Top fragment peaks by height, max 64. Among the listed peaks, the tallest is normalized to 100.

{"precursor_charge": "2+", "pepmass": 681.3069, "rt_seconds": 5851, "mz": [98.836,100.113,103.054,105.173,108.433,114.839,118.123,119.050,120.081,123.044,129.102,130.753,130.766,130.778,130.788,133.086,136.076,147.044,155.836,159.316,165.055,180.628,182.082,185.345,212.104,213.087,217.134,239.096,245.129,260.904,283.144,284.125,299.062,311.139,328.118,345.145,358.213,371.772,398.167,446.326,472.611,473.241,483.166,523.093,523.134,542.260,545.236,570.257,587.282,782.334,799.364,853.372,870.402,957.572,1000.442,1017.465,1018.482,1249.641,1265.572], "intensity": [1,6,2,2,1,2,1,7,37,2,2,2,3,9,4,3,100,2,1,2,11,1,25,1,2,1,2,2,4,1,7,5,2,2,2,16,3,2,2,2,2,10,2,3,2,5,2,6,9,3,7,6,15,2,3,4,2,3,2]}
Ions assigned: 136.076 = imm(Y); 120.081 = imm(F); 182.082 = y1; 345.145 = y2; 870.402 = b8; 473.241 = b4; 587.282 = b5; 799.364 = b7; 283.144 = int FY-CO; 853.372 = b8-NH3; 570.257 = b5-NH3; 284.125 = int PDA; 245.129 = b2; 1017.465 = b9; 358.213 = b3; 782.334 = b7-NH3; 1000.442 = b9-NH3; 311.139 = int FY; 545.236 = y4-H2O; 217.134 = a2; 398.167 = int NPDA; 212.104 = int NP; 213.087 = int PD
Shortlist:
1. PFLDNPDAFYY (99%)
Calculated mass: 1360.5976 Da
Error: +1.2 ppm
Cleavages seen: 8 of 10
Source protein: Pleckstrin (PLEK, P08567)
Neutral mass: 1360.599 Da
Order not fixed by the main ion series: P1-F2, P6-D7

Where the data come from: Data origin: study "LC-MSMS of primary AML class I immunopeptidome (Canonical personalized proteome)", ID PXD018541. The sample derives from Homo sapiens. The sample: material: leukemic blasts; clinical group: acute myeloid leukemia; extract: MHC class I peptides. Protease treatment was omitted before the peptides were measured. Instrument used: Q Exactive HF.